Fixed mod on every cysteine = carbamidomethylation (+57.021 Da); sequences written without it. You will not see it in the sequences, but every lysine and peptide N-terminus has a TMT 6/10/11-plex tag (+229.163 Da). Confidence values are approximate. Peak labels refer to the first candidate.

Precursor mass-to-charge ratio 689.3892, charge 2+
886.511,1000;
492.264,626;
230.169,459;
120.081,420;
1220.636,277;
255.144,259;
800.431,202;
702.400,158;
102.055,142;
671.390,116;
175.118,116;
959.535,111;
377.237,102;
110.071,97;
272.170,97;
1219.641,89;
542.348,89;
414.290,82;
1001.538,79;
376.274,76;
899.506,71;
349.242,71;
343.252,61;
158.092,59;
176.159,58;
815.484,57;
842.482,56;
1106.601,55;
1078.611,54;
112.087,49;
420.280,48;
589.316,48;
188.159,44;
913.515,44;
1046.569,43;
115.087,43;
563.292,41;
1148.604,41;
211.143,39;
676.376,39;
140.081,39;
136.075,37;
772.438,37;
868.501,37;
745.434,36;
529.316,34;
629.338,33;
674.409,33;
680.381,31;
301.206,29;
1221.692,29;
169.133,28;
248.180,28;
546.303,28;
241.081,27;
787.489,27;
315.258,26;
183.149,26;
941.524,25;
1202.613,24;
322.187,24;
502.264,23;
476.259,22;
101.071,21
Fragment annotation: 112.087 imm R-NH3 | 120.081 imm F | 158.092 y1-NH3 | 175.118 y1 | 183.149 internal PL-CO | 211.143 internal PL | 230.169 tag ion | 255.144 y2-NH3 | 272.170 y2 | 349.242 a1 | 377.237 b1 | 476.259 y4 | 492.264 b2 | 563.292 y5 | 589.316 b3 | 674.409 a4 | 676.376 y6 | 680.381 parent-H2O(2+) | 702.400 b4 | 772.438 y7-NH3 | 787.489 a5 | 815.484 b5 | 868.501 y8-H2O | 886.511 y8 | 941.524 b7-H2O | 959.535 b7 | 1001.538 y9 | 1078.611 a8 | 1106.601 b8
Possible identities:
1. FDPLISGFPR | 0.99
Modified residues: only the fixed ones; Elemental formula: C63[13C]4H101N14[15N]O16; Calculated mass: 1376.7655 Da; Precursor error: -1.2 ppm; Explained intensity: 66%; Backbone bonds with an ion: 9 of 9; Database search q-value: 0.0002; Protein: Uncharacterized protein (NEMVEDRAFT_v1g242465, A7S2V8); Protein positions: 213-222; Precursor neutral mass: 1376.764 Da; Order not shown by the fragments: none

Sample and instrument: In terms of species, the sample is from Nematostella vectensis. Sample details: material: decellularized mesoglea (extracellular matrix). Protease used: trypsin. Data acquired on Q Exactive.